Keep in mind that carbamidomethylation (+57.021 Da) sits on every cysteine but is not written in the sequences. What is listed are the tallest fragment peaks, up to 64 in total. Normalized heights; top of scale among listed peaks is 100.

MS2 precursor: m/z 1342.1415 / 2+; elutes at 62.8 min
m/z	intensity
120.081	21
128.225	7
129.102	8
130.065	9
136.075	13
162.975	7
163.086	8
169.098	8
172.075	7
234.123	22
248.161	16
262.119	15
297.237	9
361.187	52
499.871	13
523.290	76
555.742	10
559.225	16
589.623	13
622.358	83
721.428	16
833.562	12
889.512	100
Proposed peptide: NFVVDYYETSSLCSQPAVVFQTK selected as M+1
Probability correct: 90%
Theoretical neutral mass: 2681.2683 Da | Share of listed intensity explained: 80% | Bonds covered: 7 of 22 | Measured neutral mass: 2682.268 Da (M+1 peak)
Fragment assignments: 889.512: y(8)+; 622.358: y(5)+; 523.290: y(4)+; 361.187: b(3)+; 234.123: a(2)+; 120.081: imm F; 721.428: y(6)+; 248.161: y(2)+; 262.119: b(2)+; 136.075: imm Y; 169.098: int(PA); 129.102: y(1)-H2O+

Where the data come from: The biological source of the sample is Homo sapiens. Proteolytic enzyme: trypsin. Which fragmentation method? HCD.